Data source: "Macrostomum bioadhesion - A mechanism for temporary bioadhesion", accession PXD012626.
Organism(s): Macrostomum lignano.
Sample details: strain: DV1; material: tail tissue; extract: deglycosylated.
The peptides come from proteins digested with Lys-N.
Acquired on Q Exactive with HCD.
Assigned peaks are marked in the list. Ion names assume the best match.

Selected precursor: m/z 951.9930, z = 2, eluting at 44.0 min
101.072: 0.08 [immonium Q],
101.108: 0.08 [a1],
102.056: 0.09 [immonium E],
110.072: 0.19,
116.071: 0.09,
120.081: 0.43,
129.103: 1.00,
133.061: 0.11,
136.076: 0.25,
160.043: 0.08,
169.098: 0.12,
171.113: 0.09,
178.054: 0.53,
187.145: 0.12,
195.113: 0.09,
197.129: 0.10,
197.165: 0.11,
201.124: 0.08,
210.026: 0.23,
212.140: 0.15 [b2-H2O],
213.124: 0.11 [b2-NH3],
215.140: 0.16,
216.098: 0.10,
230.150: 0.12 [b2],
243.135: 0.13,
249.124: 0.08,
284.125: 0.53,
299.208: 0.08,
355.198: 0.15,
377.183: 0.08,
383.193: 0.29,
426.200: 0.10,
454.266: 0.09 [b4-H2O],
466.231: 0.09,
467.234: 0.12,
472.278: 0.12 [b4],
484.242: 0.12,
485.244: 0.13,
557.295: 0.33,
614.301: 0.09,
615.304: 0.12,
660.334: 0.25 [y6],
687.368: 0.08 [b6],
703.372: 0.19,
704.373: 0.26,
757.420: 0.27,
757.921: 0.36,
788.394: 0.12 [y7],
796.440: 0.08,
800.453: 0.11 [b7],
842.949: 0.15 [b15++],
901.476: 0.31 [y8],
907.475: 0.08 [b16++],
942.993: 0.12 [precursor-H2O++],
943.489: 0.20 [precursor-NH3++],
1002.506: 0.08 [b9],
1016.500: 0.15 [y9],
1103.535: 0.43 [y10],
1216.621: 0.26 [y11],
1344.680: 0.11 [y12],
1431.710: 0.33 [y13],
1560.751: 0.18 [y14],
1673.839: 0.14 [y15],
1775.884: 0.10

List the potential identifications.
KTLESQLSDLQGRLDEA [0.99]

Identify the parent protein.
Paramyosin (A0A1I8JI03), residues 1276 to 1292 (other genes whose proteins hold it: 3).

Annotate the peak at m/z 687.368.
Peak at m/z 687.368, assigned b6: the first 6 residues (KTLESQ), charge 1+.